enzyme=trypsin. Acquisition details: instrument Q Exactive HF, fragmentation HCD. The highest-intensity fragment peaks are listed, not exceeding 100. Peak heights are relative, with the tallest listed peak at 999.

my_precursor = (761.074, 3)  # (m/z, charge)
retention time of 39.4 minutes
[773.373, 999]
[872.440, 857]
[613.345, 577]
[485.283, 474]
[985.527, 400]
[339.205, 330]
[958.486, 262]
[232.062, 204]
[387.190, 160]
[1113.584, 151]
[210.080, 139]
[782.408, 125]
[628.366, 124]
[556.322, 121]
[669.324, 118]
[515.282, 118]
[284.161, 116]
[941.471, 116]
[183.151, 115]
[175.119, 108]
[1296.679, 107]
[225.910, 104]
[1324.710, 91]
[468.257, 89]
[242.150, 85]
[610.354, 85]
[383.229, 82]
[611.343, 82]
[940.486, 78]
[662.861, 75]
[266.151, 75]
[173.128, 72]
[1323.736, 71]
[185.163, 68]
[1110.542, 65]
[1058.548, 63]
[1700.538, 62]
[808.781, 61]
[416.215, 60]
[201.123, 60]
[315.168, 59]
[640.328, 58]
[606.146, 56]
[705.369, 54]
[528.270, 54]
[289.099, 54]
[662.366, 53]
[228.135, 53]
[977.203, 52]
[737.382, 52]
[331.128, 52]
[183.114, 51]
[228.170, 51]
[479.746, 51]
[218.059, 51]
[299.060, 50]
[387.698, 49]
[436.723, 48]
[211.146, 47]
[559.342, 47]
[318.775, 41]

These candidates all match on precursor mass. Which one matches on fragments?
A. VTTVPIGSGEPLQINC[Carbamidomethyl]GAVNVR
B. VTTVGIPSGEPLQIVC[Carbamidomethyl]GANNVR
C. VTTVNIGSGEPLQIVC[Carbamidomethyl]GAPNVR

C
Matched b and y ions stand at 2 for A, 2 for B and 16 for C.

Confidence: high
Explained peaks: y7 at 773.373, y8 at 872.440, y6 at 613.345, y4 at 485.283, y9 at 985.527, PLQ internal at 339.205, b10 at 958.486, y7²⁺ at 387.190, y10 at 1113.584, b6 at 628.366, y5 at 556.322, b5 at 515.282, b3-H2O at 284.161, PL-CO internal at 183.151, y1 at 175.119, b13 at 1296.679, y4-NH3 at 468.257, LQ internal at 242.150, b6-H2O at 610.354, b4-H2O at 383.229, b6-NH3 at 611.343, a2 at 173.128, TTVN internal at 416.215, b2 at 201.123, TVN internal at 315.168, C[Carbamidomethyl]GA internal at 289.099, y12²⁺ at 662.366, NI internal at 228.135, b2-H2O at 183.114, C[Carbamidomethyl]G internal at 218.059, y8²⁺ at 436.723, PL internal at 211.146